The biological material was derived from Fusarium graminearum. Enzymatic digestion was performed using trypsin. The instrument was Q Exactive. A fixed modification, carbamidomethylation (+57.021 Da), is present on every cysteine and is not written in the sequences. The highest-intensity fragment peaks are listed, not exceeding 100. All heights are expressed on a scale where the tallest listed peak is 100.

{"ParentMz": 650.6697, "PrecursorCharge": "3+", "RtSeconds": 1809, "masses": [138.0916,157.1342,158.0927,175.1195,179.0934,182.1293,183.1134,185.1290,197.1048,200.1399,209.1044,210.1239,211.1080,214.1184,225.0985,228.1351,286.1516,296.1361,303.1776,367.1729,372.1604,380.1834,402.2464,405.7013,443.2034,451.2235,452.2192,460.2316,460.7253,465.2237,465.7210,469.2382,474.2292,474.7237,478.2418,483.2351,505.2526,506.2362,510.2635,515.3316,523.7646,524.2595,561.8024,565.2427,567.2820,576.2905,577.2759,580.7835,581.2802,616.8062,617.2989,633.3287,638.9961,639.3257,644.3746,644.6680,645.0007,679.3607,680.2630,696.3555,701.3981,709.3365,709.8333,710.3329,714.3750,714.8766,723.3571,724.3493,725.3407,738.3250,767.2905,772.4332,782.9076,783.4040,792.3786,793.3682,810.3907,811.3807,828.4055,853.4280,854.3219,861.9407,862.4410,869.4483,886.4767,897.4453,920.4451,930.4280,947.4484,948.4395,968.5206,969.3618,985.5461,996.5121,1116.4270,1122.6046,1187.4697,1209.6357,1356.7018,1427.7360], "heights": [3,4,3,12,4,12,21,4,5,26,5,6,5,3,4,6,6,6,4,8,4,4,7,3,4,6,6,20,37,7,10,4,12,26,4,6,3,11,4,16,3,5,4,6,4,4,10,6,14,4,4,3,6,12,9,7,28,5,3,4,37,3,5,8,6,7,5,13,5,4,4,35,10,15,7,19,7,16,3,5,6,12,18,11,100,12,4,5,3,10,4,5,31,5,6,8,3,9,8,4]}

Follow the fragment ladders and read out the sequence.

The uncharged mass of the precursor at m/z 650.6697 (3+) is 1948.987 Da.

y series, C-terminal end first, starting from the mass of water plus a proton (19.018):
y1 175.1195: +156.1017 = R
y2 303.1776: +128.0581 = Q
y3 402.2464: +99.0688 = V
y4 515.3316: +113.0852 = L/I
y5 644.3746: +129.0430 = E
y6 701.3981: +57.0235 = G
y7 772.4332: +71.0351 = A
y8 886.4767: +114.0435 = N
y9 985.5461: +99.0694 = V
y10 1122.6046: +137.0585 = H
y11 1209.6357: +87.0311 = S
y12 1356.7018: +147.0661 = F
y13 1427.7360: +71.0342 = A
Between the last y ion and the whole peptide (MH+): 522.26 = a gap, not read here

We read the b series from the N-terminus, starting from a proton (1.007):
b2 228.1351: +227.1278 = a gap, perhaps A + R, or L/I + N, or Q + V
b ion 828.4055: +600.2704 = a gap, not read here

From b 228.1351, y 1427.7360 and the neutral mass: 295.13 = a gap, not read here

Combined: [227.1278][295.13]AFSHVNAGELVQR. These steps give only the mass of each gap. I and L are not distinguished.

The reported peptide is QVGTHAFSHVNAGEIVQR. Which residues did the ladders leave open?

- QV: calculated 227.127, observed 227.1278
- GTH: calculated 295.128, observed 295.13
The whole peptide comes to 1948.987 Da, against 1948.987 measured.

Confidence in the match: 99%
Fragment annotation:
mz,ion
175.1195,y1 +R
303.1776,y2 +Q
402.2464,y3 +V
515.3316,y4 +I
644.3746,y5 +E
701.3981,y6 +G
772.4332,y7 +A
886.4767,y8 +N
985.5461,y9 +V
1122.6046,y10 +H
561.8024,y10++
1209.6357,y11 +S
1356.7018,y12 +F
1427.7360,y13 +A
714.3750,y13++
782.9076,y14++ +H
861.9407,y16++ +GT
228.1351,b2 +QV
828.4055,b8
483.2351,b9++ +H
158.0927,y1-NH3
286.1516,y2-NH3
869.4483,y8-NH3
968.5206,y9-NH3
853.4280,y16-NH3++
210.1239,b2-H2O
211.1080,b2-NH3
505.2526,b5-H2O
506.2362,b5-NH3
576.2905,b6-H2O
577.2759,b6-NH3
723.3571,b7-H2O
724.3493,b7-NH3
810.3907,b8-H2O
811.3807,b8-NH3
405.7013,b8-H2O++
947.4484,b9-H2O
948.4395,b9-NH3
474.2292,b9-H2O++
474.7237,b9-NH3++
523.7646,b10-H2O++
524.2595,b10-NH3++
580.7835,b11-H2O++
581.2802,b11-NH3++
709.3365,b14-H2O++
709.8333,b14-NH3++
200.1399,a2
644.6680,prec-H2O+++
645.0007,prec-NH3+++
197.1048,internal SH-CO
209.1044,internal HA
214.1184,internal VN
225.0985,internal SH
296.1361,internal GTH
367.1729,internal GTHA
443.2034,internal HAFS
710.3329,b14-NH3++ isotope
714.8766,y13++ isotope
783.4040,y14++ isotope
862.4410,y16++ isotope